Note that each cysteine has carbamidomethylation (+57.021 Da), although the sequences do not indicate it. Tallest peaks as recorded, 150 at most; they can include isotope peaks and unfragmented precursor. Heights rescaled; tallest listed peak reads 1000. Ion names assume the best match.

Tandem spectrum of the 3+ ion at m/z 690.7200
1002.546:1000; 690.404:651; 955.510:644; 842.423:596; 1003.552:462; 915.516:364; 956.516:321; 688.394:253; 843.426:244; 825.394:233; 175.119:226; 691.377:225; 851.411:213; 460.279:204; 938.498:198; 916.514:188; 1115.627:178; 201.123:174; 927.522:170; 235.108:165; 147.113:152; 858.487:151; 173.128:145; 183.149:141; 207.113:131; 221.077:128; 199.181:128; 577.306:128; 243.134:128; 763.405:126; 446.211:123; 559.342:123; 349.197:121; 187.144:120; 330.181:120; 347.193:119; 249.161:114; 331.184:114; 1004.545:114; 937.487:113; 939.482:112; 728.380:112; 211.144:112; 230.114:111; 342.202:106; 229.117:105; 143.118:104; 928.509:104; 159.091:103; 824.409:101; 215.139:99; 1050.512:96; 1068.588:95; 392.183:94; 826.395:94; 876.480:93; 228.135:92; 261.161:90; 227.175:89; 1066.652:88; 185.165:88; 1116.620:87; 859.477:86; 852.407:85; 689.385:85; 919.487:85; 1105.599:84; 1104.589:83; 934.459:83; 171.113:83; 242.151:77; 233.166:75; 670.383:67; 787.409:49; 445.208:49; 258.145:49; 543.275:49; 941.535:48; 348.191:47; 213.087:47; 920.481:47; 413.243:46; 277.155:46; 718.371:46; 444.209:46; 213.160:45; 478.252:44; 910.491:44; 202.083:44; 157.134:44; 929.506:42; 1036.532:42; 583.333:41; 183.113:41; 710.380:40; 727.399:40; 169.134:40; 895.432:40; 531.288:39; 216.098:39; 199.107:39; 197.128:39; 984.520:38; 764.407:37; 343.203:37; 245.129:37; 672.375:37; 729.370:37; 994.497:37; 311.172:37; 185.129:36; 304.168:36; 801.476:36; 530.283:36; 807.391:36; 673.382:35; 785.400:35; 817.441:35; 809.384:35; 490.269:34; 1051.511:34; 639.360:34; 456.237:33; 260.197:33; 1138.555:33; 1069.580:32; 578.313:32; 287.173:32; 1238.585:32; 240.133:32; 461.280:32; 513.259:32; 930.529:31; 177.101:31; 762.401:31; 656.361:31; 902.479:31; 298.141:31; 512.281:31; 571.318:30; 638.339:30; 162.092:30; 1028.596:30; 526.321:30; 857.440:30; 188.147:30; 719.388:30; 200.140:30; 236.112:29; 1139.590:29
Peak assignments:
143.12  a1
147.11  y1
157.13  int(LA-CO)
171.11  b1
173.13  int(LS-CO)
183.11  int(LS-H2O)
185.13  int(LA)
185.17  int(VL-CO)
199.18  int(II-CO)
200.14  int(NI-CO)
201.12  int(LS)
202.08  int(SGG)
213.16  int(VL)
215.14  int(LE-CO)
227.18  int(II)
228.14  int(NI)
229.12  int(EV)
243.13  int(LE)
258.15  y2-H2O
342.20  int(LEV)
343.20  int(LEV) iso1
347.19  y3
413.24  b3
460.28  y4
461.28  y4 iso1
478.25  b8++
526.32  b4
559.34  y5
670.38  y6-H2O
688.39  y6
710.38  b6-H2O
728.38  b6
801.48  y7
824.41  b7-H2O
825.39  b7-NH3
826.40  b7-NH3 iso1
842.42  b7
843.43  b7 iso1
858.49  y8
915.52  y9
916.51  y9 iso1
937.49  b8-H2O
938.50  b8-NH3
955.51  b8
956.52  b8 iso1
984.52  y10-H2O
1002.55  y10
1003.55  y10 iso1
1068.59  b9
1115.63  y11
Match: [+42.0106]-KLELSDNIISGGLEVLAEK [99%]
Chemical formula: C91H156N22O32
Calculated monoisotopic mass: 2069.1256 Da
Precursor mass error: +6.1 ppm
Explained intensity: 52%
Bond coverage: 15 of 18
Source protein: Acidic leucine-rich nuclear phosphoprotein 32 family member E (ANP32E, Q9BTT0)
Position in protein: 68-86
Observed mass: 2069.138 Da

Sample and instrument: This sample is of Homo sapiens origin. Digestion enzyme: trypsin. Peptides were fragmented with HCD.